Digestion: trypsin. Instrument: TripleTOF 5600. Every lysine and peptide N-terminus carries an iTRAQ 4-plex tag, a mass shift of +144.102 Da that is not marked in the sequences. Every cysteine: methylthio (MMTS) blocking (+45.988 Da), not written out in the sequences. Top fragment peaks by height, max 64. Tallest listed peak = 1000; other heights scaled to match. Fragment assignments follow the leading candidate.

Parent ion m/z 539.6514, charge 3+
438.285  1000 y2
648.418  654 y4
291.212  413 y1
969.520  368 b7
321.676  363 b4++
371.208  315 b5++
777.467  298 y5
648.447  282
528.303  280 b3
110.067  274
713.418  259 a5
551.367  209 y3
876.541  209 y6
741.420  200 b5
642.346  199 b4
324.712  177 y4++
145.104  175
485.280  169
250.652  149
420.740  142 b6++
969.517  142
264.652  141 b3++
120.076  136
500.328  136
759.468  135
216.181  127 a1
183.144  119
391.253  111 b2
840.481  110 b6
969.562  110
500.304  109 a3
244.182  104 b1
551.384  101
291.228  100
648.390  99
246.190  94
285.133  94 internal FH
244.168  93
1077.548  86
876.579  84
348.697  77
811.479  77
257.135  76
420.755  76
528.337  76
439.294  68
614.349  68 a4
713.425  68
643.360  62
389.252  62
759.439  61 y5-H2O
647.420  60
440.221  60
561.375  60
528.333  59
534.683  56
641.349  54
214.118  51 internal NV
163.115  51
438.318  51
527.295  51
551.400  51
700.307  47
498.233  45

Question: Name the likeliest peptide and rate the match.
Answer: VFHNVVEPIFK
Conf.: near certain, 99%